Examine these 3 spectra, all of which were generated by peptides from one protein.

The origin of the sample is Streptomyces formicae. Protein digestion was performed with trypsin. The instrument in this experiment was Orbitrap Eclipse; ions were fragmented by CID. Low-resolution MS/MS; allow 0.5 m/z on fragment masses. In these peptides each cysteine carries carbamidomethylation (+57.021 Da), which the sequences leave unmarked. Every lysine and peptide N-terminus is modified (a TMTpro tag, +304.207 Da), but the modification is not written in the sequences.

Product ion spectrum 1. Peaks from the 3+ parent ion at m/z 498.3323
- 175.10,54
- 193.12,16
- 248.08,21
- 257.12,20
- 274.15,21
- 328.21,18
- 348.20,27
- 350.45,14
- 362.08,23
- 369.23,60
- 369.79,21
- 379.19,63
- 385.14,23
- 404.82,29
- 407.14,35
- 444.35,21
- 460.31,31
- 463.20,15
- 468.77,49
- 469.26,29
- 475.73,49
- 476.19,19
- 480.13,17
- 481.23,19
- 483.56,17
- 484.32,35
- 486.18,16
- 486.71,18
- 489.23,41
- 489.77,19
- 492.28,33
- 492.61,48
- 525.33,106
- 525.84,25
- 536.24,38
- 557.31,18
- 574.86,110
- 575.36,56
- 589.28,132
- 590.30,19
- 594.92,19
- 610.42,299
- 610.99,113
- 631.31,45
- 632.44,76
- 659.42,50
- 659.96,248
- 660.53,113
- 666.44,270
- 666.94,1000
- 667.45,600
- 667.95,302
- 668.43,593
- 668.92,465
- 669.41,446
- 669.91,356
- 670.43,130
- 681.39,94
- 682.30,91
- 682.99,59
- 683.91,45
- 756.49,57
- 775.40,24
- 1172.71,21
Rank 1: KAQLVAVR
Match confidence: 0.99
Peak assignments: {"175.10": "y1", "274.15": "y2", "444.35": "y4", "557.31": "y5", "756.49": "y7", "369.23": "b1^2", "404.82": "b2^2", "468.77": "b3^2", "525.33": "b4^2", "574.86": "b5^2", "610.42": "b6^2", "659.96": "b7^2", "257.12": "y2-17"}

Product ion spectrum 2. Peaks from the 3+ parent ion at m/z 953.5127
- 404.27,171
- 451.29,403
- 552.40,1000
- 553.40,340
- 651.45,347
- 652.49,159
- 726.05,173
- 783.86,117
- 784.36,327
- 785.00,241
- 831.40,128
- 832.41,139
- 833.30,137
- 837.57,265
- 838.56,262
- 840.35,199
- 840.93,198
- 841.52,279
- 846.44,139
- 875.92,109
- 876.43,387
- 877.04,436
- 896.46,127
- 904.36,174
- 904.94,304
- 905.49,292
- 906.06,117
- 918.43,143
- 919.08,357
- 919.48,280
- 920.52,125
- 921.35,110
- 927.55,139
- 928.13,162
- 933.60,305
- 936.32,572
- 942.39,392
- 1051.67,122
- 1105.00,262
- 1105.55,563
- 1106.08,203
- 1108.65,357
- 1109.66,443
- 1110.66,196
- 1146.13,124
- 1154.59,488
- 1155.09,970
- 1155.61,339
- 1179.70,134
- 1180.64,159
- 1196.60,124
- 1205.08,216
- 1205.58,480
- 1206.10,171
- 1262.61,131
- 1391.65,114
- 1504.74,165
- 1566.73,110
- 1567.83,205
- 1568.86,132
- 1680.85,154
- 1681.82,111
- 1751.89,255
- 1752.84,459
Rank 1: VLDCQGSGTTSGVIAGVDWVTK
Match confidence: 0.99
Peak assignments: {"451.29": "y1", "552.40": "y2", "651.45": "y3", "837.57": "y4", "1051.67": "y6", "1108.65": "y7", "1179.70": "y8", "404.27": "b1", "1566.73": "b13", "784.36": "b13^2", "840.35": "b14^2", "876.43": "b15^2", "904.94": "b16^2", "1205.08": "b21^2", "1205.58": "b9-17", "831.40": "b14-18^2", "1105.00": "b19^2 or y19-18^2", "553.40": "y2 isotope", "652.49": "y3 isotope"}

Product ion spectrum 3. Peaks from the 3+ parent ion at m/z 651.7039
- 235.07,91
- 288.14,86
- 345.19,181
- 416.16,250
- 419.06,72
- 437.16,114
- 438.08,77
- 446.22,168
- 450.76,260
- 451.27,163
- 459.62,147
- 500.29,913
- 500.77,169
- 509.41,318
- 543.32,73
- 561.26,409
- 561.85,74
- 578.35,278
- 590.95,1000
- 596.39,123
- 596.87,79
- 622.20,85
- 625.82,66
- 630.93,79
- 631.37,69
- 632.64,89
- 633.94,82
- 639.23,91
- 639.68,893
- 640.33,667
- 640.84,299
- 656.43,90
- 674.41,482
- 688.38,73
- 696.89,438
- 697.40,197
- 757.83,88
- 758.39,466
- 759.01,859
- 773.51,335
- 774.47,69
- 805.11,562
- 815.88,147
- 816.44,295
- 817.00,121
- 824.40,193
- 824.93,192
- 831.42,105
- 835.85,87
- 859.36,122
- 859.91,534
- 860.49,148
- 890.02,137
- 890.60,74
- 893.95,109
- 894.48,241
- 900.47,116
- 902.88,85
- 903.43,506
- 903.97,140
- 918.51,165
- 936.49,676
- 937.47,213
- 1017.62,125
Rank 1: TTAPGVSVYVIDTGLR
Match confidence: 0.99
Peak assignments: {"288.14": "y2", "345.19": "y3", "446.22": "y4", "561.26": "y5", "674.41": "y6", "773.51": "y7", "936.49": "y8", "561.85": "y10^2", "639.68": "y12^2", "578.35": "b3", "831.42": "b6", "918.51": "b7", "1017.62": "b8", "509.41": "b8^2", "590.95": "b9^2", "696.89": "b11^2", "805.11": "b13^2", "890.02": "b15^2", "543.32": "y5-18", "656.43": "y6-18", "630.93": "y12-18^2", "900.47": "b7-18", "500.29": "b8-18^2", "937.47": "y8 isotope"}

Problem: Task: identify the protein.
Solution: Alkaline serine exoprotease A (KY5_0516c, A0A291Q224).

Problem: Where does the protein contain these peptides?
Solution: TTAPGVSVYVIDTGLR (160-175), KAQLVAVR (222-229), VLDCQGSGTTSGVIAGVDWVTK (230-251).

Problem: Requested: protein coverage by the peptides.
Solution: Of 414 residues, they cover 46 (11%).